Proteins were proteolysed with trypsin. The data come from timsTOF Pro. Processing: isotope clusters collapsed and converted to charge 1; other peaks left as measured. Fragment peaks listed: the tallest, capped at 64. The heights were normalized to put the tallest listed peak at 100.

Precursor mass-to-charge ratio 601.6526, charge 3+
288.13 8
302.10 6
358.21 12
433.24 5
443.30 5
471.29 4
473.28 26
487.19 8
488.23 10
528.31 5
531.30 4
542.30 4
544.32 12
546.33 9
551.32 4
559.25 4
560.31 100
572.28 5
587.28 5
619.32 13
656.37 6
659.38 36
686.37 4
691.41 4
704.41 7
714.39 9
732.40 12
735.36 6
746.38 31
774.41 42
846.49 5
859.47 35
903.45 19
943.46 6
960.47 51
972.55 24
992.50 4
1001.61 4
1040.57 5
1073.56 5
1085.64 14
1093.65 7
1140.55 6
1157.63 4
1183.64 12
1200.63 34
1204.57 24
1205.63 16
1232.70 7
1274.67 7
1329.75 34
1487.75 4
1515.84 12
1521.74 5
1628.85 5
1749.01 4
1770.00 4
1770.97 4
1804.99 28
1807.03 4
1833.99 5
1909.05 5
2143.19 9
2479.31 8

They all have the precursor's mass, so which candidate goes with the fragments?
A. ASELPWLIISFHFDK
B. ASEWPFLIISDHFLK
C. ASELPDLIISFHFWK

Choice B, ASEWPFLIISDHFLK.

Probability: 99%
Fragment ions:
358.21 → PFL internal
471.29 → PFLI internal
487.19 → SDHF internal
544.32 → y4
656.37 → y11-18^2
746.38 → y6
859.47 → y7
972.55 → y8
1085.64 → y9
1232.70 → y10
1329.75 → y11
1515.84 → y12